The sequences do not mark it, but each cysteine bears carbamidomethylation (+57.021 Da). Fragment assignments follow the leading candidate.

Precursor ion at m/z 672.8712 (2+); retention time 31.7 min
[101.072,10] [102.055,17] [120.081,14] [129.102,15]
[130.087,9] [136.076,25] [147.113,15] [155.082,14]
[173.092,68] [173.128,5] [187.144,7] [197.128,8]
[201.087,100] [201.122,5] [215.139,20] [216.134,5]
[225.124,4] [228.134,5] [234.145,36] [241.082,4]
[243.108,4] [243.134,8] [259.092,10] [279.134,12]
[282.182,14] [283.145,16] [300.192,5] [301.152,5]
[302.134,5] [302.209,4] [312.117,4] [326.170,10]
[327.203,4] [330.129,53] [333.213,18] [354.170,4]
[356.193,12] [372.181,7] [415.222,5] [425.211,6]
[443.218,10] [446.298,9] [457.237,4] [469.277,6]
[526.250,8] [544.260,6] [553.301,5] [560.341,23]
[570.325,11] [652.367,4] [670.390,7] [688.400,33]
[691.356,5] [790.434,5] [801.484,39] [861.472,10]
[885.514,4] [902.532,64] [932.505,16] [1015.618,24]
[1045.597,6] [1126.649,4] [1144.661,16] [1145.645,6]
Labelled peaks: 147.11 is y1+ +K | 234.15 is y2+ +S | 333.21 is y3+ +V | 446.30 is y4+ +L | 560.34 is y5+ +N | 688.40 is y6+ +Q | 801.48 is y7+ +L | 902.53 is y8+ +T | 1015.62 is y9+ +L | 1144.66 is y10+ +E | 201.09 is b2+ +AE | 330.13 is b3+ +E | 443.22 is b4+ +L | 544.26 is b5+ +T | 129.10 is y1-H2O+ | 130.09 is y1-NH3+ | 216.13 is y2-H2O+ | 670.39 is y6-H2O+ | 1126.65 is y10-H2O+ | 312.12 is b3-H2O+ | 526.25 is b5-H2O+ | 173.09 is a2+ | 302.13 is a3+ | 415.22 is a4+ | 187.14 is internal LT-CO | 197.13 is internal LT-H2O | 215.14 is internal LT | 225.12 is internal EL-H2O | 228.13 is internal NL | 241.08 is internal EE-H2O | 243.11 is internal QN | 243.13 is internal EL | 259.09 is internal EE | 282.18 is internal LVS-H2O | 300.19 is internal LVS | 327.20 is internal NLV | 356.19 is internal LQN | 469.28 is internal LQNL | 101.07 is imm(Q) | 102.06 is imm(E)
Interpretation: AEELTLQNLVSK
Reliability: secure, 99%
Other possibilities: none
Mods: none
Molecular formula: C58H101N15O21
Theoretical neutral mass: 1343.7296 Da
Share of listed intensity explained: 78%
Backbone bonds with an ion: 10 of 11
Source protein: Apolipoprotein A-II (APOA2, A0A384CVS6)
Location: 25-36
Peptide ends: one end was not made by the enzyme
Stretches of unproven order: A1-E2

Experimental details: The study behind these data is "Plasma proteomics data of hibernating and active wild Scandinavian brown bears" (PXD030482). Sample species: Ursus arctos arctos. Sample conditions: material: blood plasma (EDTA); extract: 50K MWCO filter permeate. Digestion protease: trypsin. Instrument: Q Exactive HF, HCD.